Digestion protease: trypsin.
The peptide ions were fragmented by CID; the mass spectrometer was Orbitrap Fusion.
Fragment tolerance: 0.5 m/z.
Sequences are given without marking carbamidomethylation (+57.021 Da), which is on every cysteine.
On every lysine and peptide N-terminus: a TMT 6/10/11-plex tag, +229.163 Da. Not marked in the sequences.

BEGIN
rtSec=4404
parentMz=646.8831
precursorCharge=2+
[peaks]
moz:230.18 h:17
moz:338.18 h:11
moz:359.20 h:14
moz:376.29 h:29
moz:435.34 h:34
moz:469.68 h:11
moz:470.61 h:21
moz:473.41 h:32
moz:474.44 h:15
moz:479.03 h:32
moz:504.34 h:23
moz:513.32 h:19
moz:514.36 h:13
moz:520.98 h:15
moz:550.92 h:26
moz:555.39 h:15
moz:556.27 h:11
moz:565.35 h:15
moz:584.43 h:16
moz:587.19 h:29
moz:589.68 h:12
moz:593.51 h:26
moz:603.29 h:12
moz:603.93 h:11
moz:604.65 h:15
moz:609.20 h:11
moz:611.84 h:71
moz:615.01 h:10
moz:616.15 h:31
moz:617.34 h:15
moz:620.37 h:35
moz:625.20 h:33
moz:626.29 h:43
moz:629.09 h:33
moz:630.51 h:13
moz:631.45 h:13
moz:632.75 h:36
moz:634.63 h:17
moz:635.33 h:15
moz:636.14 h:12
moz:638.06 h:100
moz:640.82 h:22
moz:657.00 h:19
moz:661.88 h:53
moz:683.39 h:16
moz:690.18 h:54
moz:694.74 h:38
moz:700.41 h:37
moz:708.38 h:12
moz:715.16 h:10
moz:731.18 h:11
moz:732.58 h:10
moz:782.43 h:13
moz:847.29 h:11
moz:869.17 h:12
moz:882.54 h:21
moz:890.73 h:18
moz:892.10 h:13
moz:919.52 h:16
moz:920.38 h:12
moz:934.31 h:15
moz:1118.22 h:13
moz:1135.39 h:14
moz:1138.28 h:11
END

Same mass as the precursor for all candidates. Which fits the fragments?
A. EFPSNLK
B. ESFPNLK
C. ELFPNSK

Answer: B
Number of matched b and y ions: 5 for A, 8 for B and 4 for C.

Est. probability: 0.95
Fragment annotation:
* 376.29 = y1
* 603.29 = y3
* 700.41 = y4
* 359.20 = b1
* 593.51 = b3
* 690.18 = b4
* 683.39 = y4-NH3
* 565.35 = a3
* 638.06 = p-H2O++